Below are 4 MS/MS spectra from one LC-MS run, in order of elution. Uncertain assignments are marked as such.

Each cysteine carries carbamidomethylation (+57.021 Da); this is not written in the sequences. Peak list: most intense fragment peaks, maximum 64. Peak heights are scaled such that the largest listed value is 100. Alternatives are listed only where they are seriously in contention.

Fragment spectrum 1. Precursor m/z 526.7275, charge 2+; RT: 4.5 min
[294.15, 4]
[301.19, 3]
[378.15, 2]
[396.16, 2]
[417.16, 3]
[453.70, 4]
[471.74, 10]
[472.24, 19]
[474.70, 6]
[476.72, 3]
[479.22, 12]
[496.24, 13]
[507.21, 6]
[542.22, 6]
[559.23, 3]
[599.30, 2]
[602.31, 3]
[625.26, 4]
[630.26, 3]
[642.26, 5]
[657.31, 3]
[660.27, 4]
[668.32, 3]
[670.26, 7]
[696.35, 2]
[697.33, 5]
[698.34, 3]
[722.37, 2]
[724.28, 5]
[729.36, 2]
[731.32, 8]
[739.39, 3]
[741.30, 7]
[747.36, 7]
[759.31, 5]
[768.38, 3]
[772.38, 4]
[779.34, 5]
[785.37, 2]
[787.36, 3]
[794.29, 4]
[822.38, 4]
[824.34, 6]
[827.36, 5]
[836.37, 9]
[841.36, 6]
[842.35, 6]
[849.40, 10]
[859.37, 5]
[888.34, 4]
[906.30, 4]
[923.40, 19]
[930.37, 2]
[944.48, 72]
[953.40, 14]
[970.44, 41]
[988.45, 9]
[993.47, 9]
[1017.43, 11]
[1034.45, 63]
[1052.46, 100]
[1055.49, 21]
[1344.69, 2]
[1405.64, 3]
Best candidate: ESGNHYAM(ox)K
Estimated probability: 90%
Error: +1.1 ppm
Bonds covered: 3 of 8
Stretches of unproven order: G3-A7, M8-K9
Matched peaks:
  294.15 y2 +M(ox)K
  836.37 y7
  923.40 y8 +S
  759.31 b7
  772.38 y7-CH4SO
  670.26 b6-H2O
  741.30 b7-H2O

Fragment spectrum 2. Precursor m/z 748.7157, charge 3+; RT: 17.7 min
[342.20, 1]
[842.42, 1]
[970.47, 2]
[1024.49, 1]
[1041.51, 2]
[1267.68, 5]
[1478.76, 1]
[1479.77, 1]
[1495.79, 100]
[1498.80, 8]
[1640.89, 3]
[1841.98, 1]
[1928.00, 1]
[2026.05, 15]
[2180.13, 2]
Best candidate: AM(ox)PSNSPVAALAATGKEEGLSAR
Estimated probability: 60%
Matched peaks:
  1640.89 y17
  1841.98 y19 +NS
  2026.05 y21 +PS

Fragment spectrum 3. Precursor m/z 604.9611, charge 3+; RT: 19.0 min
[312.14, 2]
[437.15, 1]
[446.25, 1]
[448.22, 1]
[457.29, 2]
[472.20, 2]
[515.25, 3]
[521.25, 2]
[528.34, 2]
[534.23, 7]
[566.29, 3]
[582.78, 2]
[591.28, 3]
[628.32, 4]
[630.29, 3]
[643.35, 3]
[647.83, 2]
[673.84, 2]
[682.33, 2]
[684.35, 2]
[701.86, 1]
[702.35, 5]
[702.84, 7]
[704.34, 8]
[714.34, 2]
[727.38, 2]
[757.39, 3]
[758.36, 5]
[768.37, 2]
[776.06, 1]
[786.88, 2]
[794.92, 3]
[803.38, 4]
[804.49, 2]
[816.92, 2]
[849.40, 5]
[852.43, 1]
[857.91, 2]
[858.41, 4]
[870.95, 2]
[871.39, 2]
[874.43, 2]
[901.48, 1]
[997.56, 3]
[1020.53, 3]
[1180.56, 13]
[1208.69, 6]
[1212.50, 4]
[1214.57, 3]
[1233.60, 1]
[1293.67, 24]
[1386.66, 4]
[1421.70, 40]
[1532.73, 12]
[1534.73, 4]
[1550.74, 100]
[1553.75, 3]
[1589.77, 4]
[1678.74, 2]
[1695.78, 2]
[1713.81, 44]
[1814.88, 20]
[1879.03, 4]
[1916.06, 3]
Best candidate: VYEQLCEFVEANRR
Estimated probability: 90%
Error: -0.5 ppm
Bonds covered: 6 of 13
Stretches of unproven order: Q4-L5, F8-R14
Matched peaks:
  446.25 y7++
  1020.53 y8 +E
  1180.56 y9 +C
  1421.70 y11 +QL
  1550.74 y12 +E
  1713.81 y13 +Y
  628.32 y5-NH3
  727.38 y6-NH3
  702.35 y11-H2O++
  702.84 y11-NH3++
  1532.73 y12-H2O
  437.15 CEF internal

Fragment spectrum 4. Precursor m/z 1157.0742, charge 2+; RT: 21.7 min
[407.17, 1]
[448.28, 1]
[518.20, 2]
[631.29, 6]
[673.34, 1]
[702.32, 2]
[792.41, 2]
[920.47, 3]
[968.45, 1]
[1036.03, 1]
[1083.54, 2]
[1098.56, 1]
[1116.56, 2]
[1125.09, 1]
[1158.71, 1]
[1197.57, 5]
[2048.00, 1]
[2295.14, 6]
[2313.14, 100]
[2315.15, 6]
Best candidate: NQM(ox)QIASTLLNYGAETNTVTK
Estimated probability: 90%
Error: +0.9 ppm
Bonds covered: 9 of 20
Stretches of unproven order: N1-Q2, M3-Q4, S7-L10, G13-A14, E15-N17, T18-K21
Matched peaks:
  448.28 y4
  792.41 y7 +ETN
  920.47 y9 +GA
  1083.54 y10 +Y
  1197.57 y11 +N
  1036.03 y19++
  518.20 b4
  631.29 b5 +I
  702.32 b6 +A
  1116.56 b10
  1098.56 b10-H2O
  2048.00 b19-H2O
  2313.14 precursor

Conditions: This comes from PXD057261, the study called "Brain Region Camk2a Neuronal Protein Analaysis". Species: Mus musculus. Protein digestion was performed with trypsin. Tandem mass spectra were obtained on timsTOF Pro.